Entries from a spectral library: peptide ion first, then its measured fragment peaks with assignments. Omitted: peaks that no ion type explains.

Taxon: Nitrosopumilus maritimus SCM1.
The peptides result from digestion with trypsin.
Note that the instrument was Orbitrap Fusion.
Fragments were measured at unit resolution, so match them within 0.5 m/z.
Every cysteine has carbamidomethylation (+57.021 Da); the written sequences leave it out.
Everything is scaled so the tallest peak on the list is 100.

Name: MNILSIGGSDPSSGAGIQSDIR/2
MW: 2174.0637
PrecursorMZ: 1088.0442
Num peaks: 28
175.11 13 y1
228.16 8 b2-18
246.06 36 b2
288.23 30 y2
341.21 8 b3-18
359.19 44 b3
472.26 12 b4
473.30 14 y4-17
490.28 15 y4
541.35 30 b5-18
559.29 10 b5
618.35 18 y5
619.39 9 y5 13C
655.38 8 b6-17
672.41 11 b6
788.46 14 y7
916.59 13 y9
1003.61 7 y10
1187.66 100 y12
1188.65 51 y12 13C
1302.67 12 y13
1389.71 12 y14
1446.77 20 y15
1503.75 83 y16
1504.74 51 y16 13C
1616.81 10 y17
1703.88 20 y18
1704.86 26 y18 13C
Conf.: 0.99

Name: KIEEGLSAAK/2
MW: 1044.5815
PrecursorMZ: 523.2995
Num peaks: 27
101.17 8 a1
129.15 100 y1-18
147.12 22 y1
218.20 12 y2
224.26 5 b2-18
225.23 8 b2-17
242.21 12 b2
289.27 7 y3
376.32 8 y4
514.39 9 precursor-18^2
546.36 17 y6
547.37 5 y6 13C
657.44 4 y7-18
658.34 4 y7-17
670.47 3 b6
675.48 20 y7
676.41 9 y7 13C
757.49 4 b7
786.50 11 y8-18
804.46 76 y8
805.44 35 y8 13C
828.48 7 b8
829.51 5 b8 13C
899.50 8 b9
900.54 12 y9-17
917.53 55 y9
918.56 31 y9 13C
Conf.: 0.99

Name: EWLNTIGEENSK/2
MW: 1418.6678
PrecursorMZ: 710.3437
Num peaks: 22
129.09 20 y1-18
130.09 23 y1-17
147.07 25 y1
234.19 15 y2
288.17 60 a2
298.18 39 b2-18
316.14 42 b2
331.18 20 y3-17
348.18 21 y3
411.22 19 b3-18
460.27 14 y4-17
477.22 15 y4
626.42 21 b5-18
663.38 100 y6
664.34 28 y6 13C
701.33 16 precursor-18^2
776.41 53 y7
877.47 36 y8
878.49 17 y8 13C
991.54 77 y9
992.42 33 y9 13C
1104.61 44 y10
Conf.: 0.99